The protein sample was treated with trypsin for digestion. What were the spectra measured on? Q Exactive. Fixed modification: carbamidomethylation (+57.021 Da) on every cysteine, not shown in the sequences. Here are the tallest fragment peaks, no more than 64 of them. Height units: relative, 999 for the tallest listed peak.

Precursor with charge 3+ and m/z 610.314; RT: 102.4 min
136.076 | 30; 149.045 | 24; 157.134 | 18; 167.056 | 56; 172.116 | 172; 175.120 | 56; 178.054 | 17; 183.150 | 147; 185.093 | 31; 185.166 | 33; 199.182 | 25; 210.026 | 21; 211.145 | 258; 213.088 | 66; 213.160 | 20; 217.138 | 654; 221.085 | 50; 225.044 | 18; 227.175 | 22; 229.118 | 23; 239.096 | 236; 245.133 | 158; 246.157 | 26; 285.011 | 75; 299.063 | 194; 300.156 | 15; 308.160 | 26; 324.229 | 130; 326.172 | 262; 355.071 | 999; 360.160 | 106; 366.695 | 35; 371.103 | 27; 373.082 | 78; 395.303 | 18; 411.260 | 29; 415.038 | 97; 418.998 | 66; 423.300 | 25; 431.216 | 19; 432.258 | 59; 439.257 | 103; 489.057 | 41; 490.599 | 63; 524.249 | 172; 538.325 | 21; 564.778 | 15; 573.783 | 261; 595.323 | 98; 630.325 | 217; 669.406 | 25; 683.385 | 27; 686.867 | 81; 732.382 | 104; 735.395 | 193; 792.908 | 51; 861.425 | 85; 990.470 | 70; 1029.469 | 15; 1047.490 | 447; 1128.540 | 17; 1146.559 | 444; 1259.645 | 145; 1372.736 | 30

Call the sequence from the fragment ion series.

Given a precursor m/z of 610.314 and a charge of 3+, the neutral mass equals 1827.920 Da.

The y ions, taken from the C-terminus, build up from water plus a proton (19.018):
y1 175.120: +156.102 = R
y2 246.157: +71.037 = A
y4 432.258: +186.101 = a gap that may be S + V (this step gives no order)
y5 595.323: +163.065 = Y
y6 732.382: +137.059 = H
y7 861.425: +129.043 = E
y8 990.470: +129.045 = E
y9 1047.490: +57.020 = G
y10 1146.559: +99.069 = V
y11 1259.645: +113.086 = L/I
y12 1372.736: +113.091 = L/I
Going from the last y ion to the whole peptide (MH+): 456.19 = residues not identified by this step

b-ion ladder, read starting at the N-terminus, from a single proton (1.007):
b2 245.133: +244.126 = a gap that may be F + P, or L/I + M (this step gives no order)
b3 360.160: +115.027 = D
b ion 683.385: +323.225 = residues not identified by this step

Across the two ladders, b 360.160 to the complement of y 1372.736: 97.04 = P

These singly charged ions give only part of the sequence: (244.126 Da)DPLLVGEEHY(186.101 Da)AR. L stands for leucine or isoleucine, which have the same mass.

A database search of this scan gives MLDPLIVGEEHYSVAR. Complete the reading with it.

- ML: calculated 244.125, observed 244.126
- SV: calculated 186.100, observed 186.101
Its calculated mass is 1827.919 Da, and the precursor gives 1827.920.

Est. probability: 0.99
Explained peaks: [(136.08, "immonium Y"), (175.12, "y1+"), (183.15, "int PL-CO"), (185.09, "int DP-CO"), (185.17, "int IV-CO"), (199.18, "int LI-CO"), (211.15, "int PL"), (213.09, "int DP"), (213.16, "int IV"), (217.14, "a2+"), (227.18, "int LI"), (229.12, "int LD"), (245.13, "b2+"), (246.16, "y2+"), (324.23, "int PLI"), (326.17, "int LDP"), (360.16, "b3+"), (366.70, "y6++"), (423.30, "int PLIV"), (431.22, "y7++"), (432.26, "y4+"), (439.26, "int LDPL"), (490.60, "y13+++"), (524.25, "y9++"), (564.78, "y10-H2O++"), (573.78, "y10++"), (595.32, "y5+"), (630.33, "y11++"), (683.39, "b6+"), (686.87, "y12++"), (732.38, "y6+"), (735.40, "y13++"), (792.91, "y14++"), (861.43, "y7+"), (990.47, "y8+"), (1047.49, "y9+"), (1128.54, "y10-H2O+"), (1146.56, "y10+"), (1259.65, "y11+"), (1372.74, "y12+")]